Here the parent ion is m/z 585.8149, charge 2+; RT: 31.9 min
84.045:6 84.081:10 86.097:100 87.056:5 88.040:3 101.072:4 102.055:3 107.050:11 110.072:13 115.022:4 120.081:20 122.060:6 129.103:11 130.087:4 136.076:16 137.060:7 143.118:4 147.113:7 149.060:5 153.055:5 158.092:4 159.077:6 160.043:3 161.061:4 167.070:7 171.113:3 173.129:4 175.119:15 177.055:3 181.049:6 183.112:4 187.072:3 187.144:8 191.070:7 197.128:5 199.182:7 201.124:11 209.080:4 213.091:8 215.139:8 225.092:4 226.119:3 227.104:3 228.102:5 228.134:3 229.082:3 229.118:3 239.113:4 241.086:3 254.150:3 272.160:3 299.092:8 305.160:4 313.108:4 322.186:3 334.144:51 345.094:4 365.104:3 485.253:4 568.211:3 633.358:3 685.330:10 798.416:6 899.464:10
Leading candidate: TGLTIAEYFR
Confidence: 75%
Other contenders: TGITLAEYFR (prob. 25%)
Matched peaks, taking the likeliest candidate: 84.045: Imm-E-H2O, 86.097: Imm-L/I, 102.055: Imm-E, 120.081: Imm-F, 136.076: Imm-Y, 158.092: y1-NH3, 159.077: b2, 175.119: y1, 254.150: b3-H2O, 272.160: b3, 305.160: y2-NH3, 322.186: y2, 485.253: y3, 685.330: y5, 798.416: y6, 899.464: y7

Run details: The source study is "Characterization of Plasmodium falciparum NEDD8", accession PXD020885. The sample was obtained from Saccharomyces cerevisiae. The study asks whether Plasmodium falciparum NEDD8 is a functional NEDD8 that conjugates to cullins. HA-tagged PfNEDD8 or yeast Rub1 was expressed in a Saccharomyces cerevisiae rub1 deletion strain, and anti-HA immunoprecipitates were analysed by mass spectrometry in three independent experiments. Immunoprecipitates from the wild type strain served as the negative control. The digesting enzyme was trypsin. MS instrument: Q Exactive HF | fragmentation: HCD.